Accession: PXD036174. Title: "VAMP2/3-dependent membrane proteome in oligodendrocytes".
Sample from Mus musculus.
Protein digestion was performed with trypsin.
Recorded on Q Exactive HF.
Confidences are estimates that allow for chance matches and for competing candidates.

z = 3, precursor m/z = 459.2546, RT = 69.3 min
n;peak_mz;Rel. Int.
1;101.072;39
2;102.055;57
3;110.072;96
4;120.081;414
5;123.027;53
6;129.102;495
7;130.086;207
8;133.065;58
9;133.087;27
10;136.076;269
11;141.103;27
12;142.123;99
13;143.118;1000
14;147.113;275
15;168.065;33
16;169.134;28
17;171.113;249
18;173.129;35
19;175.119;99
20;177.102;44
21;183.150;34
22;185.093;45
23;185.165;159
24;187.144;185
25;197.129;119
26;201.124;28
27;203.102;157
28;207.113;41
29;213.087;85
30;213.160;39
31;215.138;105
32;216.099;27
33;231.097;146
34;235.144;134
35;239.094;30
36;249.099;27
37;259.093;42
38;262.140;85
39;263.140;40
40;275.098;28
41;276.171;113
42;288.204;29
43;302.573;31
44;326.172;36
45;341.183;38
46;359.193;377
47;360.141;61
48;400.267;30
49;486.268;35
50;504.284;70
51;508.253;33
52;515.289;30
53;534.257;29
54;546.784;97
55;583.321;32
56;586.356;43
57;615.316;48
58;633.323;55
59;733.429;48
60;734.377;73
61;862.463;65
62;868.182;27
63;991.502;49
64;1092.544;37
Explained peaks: 147.113 = y1+ +K, 262.140 = y2+ +D, 359.193 = y3+ +P, 586.356 = y5+ +KV, 733.429 = y6+ +F, 862.463 = y7+ +E, 991.502 = y8+ +E, 1092.544 = y9+ +T, 546.784 = y9++, 171.113 = b2+ +AV, 615.316 = b11++, 129.102 = y1-H2O+, 130.086 = y1-NH3+, 341.183 = y3-H2O+, 143.118 = a2+, 169.134 = int(VP-CO), 185.093 = int(PD-CO), 185.165 = int(VI-CO), 187.144 = int(IT-CO), 197.129 = int(VP), 203.102 = int(TE-CO), 213.087 = int(PD), 213.160 = int(VI), 215.138 = int(IT), 231.097 = int(TE), 259.093 = int(EE), 276.171 = int(FK), 360.141 = int(TEE), 504.284 = int(EFKV), 534.257 = int(EEFK), 102.055 = imm(E), 120.081 = imm(F)
ID: AVITEEFKVPDK
Estimated probability: 99%
Modified residues: none; Formula: C63H102N14O20; Monoisotopic mass: 1374.7395 Da; Mass error: +1.8 ppm; Matched intensity: 75%; Residues whose order the peaks leave open: A1-V2, K8-V9